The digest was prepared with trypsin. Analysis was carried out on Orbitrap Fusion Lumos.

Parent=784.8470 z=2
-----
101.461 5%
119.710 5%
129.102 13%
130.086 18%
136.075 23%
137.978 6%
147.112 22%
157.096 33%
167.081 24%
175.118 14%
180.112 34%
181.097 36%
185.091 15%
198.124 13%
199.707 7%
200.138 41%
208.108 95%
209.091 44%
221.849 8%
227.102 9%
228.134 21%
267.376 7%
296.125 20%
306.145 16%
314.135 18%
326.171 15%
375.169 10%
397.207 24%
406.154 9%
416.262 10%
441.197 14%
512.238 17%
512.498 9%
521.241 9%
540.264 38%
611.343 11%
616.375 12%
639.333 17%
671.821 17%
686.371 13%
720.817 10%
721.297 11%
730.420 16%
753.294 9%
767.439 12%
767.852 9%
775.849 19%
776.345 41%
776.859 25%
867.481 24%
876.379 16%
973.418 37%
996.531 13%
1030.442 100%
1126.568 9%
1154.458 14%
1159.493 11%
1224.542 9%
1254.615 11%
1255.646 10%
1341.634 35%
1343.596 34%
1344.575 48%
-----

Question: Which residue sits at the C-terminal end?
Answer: The residue is lysine (K).

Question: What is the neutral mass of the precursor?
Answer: The expression (m/z − 1.00728) × 2 evaluates to 1567.679 Da.

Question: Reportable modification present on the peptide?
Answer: The answer is no.

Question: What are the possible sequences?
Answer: QPPSEGPSNYDSYK
Est. probability: 99%

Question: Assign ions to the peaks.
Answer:
- y1-H2O, 129.102
- y1-NH3, 130.086
- Y immonium, 136.075
- y1, 147.112
- int. PS-CO, 157.096
- int. PS-H2O, 167.081
- int. PS, 185.091
- a2, 198.124
- b2-H2O, 208.108
- b2-NH3, 209.091
- int. PSE-H2O, 296.125
- b3-NH3, 306.145
- int. PSE, 314.135
- y3, 397.207
- y4, 512.238
- b5-H2O, 521.241
- y13 2+, 720.817
- precursor-H2O 2+, 775.849
- precursor-NH3 2+, 776.345
- y7, 876.379
- y8, 973.418
- y9, 1030.442
- b11-H2O, 1154.458
- y10, 1159.493
- y12, 1343.596

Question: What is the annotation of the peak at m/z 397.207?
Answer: The m/z 397.207 peak is y3, meaning the last 3 residues (SYK), charge 1+.

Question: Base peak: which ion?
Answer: You are looking at y9 at m/z 1030.442, which corresponds to the last 9 residues (GPSNYDSYK), charge 1+.

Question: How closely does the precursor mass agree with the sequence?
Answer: Theory gives m/z 784.8468; the error is then +0.2 ppm.

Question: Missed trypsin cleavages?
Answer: There are none.